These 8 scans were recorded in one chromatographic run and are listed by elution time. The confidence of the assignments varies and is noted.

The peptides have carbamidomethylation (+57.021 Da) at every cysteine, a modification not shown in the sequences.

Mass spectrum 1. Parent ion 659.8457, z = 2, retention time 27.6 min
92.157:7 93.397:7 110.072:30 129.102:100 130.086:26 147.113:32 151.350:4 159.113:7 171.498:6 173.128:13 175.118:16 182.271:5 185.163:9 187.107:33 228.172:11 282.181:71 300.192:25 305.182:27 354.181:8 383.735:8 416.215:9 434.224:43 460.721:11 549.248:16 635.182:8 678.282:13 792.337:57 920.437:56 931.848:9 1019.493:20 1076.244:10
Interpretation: VSLVKNEN(deam)EGTK
Certainty: very strong
Fragment ions:
129.102	y1-H2O
130.086	y1-NH3
147.113	y1
159.113	a2
187.107	b2
228.172	internal VK
282.181	b3-H2O
300.192	b3
305.182	y3
416.215	y4-H2O
434.224	y4
460.721	y8++
549.248	y5
792.337	y7
920.437	y8
1019.493	y9

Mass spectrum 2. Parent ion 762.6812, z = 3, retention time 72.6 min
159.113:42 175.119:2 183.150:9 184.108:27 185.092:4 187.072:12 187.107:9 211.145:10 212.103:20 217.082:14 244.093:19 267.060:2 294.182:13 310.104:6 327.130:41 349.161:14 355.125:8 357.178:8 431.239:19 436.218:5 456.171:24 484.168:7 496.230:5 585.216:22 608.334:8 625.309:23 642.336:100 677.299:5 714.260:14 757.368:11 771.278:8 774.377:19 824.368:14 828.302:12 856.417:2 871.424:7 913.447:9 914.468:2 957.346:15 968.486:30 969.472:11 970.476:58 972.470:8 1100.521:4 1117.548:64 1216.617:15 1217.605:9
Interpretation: (+26)-NADEEEGGELVFGGVDPNHFK
Certainty: strong
Fragment ions:
184.108	a2
187.072	internal AD
212.103	b2
244.093	internal EGG
294.182	y2
310.104	b3-NH3
327.130	b3
349.161	internal PNH
357.178	internal GGEL
431.239	y3
456.171	b4
496.230	internal PNHF
585.216	b5
625.309	y5-NH3
642.336	y5
714.260	b6
757.368	y6
771.278	b7
828.302	b8
913.447	y8
957.346	b9
970.476	y9
1100.521	y10-NH3
1117.548	y10
1216.617	y11

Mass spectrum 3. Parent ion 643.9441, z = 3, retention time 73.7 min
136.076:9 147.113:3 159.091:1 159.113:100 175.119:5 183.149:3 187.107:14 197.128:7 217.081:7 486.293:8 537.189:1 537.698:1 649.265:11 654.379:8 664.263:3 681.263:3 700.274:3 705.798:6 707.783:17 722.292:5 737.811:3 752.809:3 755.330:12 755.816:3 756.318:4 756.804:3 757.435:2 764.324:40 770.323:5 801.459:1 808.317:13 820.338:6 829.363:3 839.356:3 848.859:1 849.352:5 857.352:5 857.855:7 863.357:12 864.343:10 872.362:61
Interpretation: none found

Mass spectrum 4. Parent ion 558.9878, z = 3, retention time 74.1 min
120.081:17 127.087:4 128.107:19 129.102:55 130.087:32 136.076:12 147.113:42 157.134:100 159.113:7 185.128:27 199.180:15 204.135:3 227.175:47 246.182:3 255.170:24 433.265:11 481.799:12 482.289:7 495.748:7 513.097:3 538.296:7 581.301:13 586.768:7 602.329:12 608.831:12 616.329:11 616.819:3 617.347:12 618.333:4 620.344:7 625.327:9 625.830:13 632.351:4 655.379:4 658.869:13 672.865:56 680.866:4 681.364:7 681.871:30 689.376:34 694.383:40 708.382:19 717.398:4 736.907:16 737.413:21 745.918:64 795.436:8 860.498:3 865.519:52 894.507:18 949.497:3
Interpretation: AILNSVKPELLQALK, carrying a calcium ion in place of two protons (+37.947 Da) at an undetermined site
Certainty: strong
Protein match: ATP synthase subunit alpha, mitochondrial (ATPA, P92549)
Fragment ions:
129.102	y1-H2O
130.087	y1-NH3
147.113	y1
157.134	a2
185.128	b2
199.180	internal IL-CO
227.175	internal IL
495.748	b9++
608.831	b11++
632.351	y11++
672.865	b12++
680.866	y12-NH3++
689.376	y12++
708.382	b13++
736.907	y13-H2O++
737.413	y13-NH3++
745.918	y13++
949.497	y8

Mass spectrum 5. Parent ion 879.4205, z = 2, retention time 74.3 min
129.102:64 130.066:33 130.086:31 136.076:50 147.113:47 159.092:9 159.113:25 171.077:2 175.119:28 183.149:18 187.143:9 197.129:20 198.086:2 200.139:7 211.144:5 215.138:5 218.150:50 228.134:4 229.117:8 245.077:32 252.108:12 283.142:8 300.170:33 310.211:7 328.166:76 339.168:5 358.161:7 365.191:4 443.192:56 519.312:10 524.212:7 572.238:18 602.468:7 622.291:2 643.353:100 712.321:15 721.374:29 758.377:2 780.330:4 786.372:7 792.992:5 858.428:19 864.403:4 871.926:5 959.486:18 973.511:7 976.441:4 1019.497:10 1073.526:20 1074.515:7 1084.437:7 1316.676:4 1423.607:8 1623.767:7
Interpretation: (fo)-WLDELNTHSDTTVAK
Certainty: strong
Protein match: Ras-related protein RABA5c (RABA5C, P28187)
Fragment ions:
129.102	y1-H2O
130.086	y1-NH3
147.113	y1
159.092	Imm-W
200.139	y2-H2O
218.150	y2
228.134	internal LN
229.117	internal LD
245.077	internal DE
300.170	a2
328.166	b2
358.161	internal LDE
443.192	b3
519.312	y5
572.238	b4
712.321	b12-H2O++
721.374	y7
858.428	y8
959.486	y9
1073.526	y10
1423.607	b12-H2O

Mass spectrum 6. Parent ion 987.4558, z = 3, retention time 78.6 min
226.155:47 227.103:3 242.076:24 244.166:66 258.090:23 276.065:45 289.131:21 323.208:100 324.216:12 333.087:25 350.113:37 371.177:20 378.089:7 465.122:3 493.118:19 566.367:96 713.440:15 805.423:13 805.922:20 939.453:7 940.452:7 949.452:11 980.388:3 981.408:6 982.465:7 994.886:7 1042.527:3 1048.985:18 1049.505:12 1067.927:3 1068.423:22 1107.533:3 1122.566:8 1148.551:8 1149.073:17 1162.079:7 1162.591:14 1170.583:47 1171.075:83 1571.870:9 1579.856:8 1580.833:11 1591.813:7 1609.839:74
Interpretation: DCGCKPCICTVPEVSSVFIFPPKPK and a calcium ion in place of two protons (+37.947 Da), position not fixed by the fragments
Certainty: weak
Fragment ions:
226.155	y2-H2O
244.166	y2
258.090	internal PC
276.065	b2
289.131	internal CK
323.208	internal PPK
333.087	b3
371.177	internal PCI
378.089	internal CGC
465.122	a4
493.118	b4
566.367	y5
713.440	y6
805.423	y14++
805.922	y14++ iso1
1067.927	b18++
1162.079	y20-NH3++
1162.591	y20-NH3++ iso1
1170.583	y20++
1171.075	y20++ iso1
1591.813	y14-H2O
1609.839	y14

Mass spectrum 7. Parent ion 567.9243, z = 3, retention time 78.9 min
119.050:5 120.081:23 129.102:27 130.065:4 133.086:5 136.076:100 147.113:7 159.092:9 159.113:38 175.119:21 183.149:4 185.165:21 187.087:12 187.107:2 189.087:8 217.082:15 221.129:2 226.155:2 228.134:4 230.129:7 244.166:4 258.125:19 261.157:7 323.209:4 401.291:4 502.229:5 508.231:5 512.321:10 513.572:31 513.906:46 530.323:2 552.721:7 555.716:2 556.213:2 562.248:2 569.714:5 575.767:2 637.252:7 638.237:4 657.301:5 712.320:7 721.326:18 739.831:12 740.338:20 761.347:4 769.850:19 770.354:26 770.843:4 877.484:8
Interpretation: YPQYYAGYQELLR and a calcium ion in place of two protons (+37.947 Da), position not fixed by the fragments
Certainty: strong
Fragment ions:
136.076	Imm-Y
175.119	y1
401.291	y3
513.572	y12+++
513.906	y12+++ iso1
562.248	precursor-NH3+++
575.767	y9++
657.301	y10++
712.320	y11-H2O++
721.326	y11++
761.347	y12-NH3++
769.850	y12++
770.354	y12++ iso1

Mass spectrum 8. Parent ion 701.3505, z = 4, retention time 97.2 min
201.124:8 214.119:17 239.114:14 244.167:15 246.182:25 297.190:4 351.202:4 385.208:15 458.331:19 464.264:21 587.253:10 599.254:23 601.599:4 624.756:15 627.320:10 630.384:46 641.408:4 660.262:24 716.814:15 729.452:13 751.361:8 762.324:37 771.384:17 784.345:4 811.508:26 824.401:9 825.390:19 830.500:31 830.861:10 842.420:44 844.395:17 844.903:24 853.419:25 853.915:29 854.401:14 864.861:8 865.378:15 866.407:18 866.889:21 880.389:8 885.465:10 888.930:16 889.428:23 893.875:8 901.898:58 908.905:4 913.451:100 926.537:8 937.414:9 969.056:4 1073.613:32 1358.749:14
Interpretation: AAAIHYGTGAIAGFFSNDAVTVGDLVVK and a calcium ion in place of two protons (+37.947 Da), position not fixed by the fragments
Certainty: strong
Fragment ions:
201.124	internal VT
214.119	b3
246.182	y2
385.208	internal VGDL
458.331	y4
464.264	b5
627.320	b6
630.384	y6
729.452	y7
751.361	y14++
824.401	b9-H2O
830.500	y8
842.420	b9
844.903	y16-NH3++
853.419	y16++
853.915	y16++ iso1
885.465	a10
888.930	y17++
889.428	y17++ iso1
901.898	b18++
913.451	b10
937.414	b19++

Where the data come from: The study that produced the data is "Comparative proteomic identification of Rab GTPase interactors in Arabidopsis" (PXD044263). Taxon: Arabidopsis thaliana. Recorded for this sample: strain: Col-0; material: roots; treatment: naphthyl acetic acid; dose: 5 µM; time: 3 days after treatment (17 days growth); medium: 0.3x Murashige and Skoog, 1% sucrose, liquid; extract: anti-GFP co-immunoprecipitation of crosslinked microsomes. For digestion, trypsin was used. The instrument in this experiment was Q Exactive.